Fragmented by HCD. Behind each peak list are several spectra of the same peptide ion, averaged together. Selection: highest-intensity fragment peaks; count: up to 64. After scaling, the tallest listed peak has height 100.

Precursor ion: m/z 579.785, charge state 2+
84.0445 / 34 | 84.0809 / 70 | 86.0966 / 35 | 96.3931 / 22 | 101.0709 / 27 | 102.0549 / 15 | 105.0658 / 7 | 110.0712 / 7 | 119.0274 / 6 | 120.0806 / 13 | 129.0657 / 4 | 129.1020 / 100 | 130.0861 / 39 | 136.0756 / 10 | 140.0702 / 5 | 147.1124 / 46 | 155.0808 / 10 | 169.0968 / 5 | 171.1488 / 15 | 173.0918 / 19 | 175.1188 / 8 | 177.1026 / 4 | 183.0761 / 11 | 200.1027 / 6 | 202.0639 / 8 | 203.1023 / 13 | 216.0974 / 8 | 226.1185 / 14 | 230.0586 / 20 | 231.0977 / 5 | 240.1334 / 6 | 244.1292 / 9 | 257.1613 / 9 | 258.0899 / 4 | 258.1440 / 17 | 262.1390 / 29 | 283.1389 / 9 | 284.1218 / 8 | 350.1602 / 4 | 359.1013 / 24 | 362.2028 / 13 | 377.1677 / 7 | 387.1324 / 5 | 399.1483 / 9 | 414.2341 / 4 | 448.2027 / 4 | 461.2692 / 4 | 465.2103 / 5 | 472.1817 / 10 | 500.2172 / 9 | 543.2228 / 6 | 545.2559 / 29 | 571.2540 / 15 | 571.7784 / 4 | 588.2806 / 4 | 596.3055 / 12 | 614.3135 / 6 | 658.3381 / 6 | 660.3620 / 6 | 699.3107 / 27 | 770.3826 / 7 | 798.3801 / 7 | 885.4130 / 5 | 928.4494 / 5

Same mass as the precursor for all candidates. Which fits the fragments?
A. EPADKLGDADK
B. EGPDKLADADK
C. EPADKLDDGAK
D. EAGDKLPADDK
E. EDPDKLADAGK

D

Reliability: 99%
Fragment annotation: y1 at 147.1124, y2 at 262.1390, y3 at 377.1677, y4 at 448.2027, y5 at 545.2559, y6 at 658.3381, b6 at 614.3135, y1-H2O at 129.1020, y1-NH3 at 130.0861, y2-H2O at 244.1292, b2-H2O at 183.0761, b6-H2O at 596.3055, a1 at 102.0549, a2 at 173.0918, int(PAD) at 284.1218, int(PADD) at 399.1483, int(GDKL) at 414.2341, immonium E-H2O at 84.0445, immonium K-NH3 at 84.0809, immonium L/I at 86.0966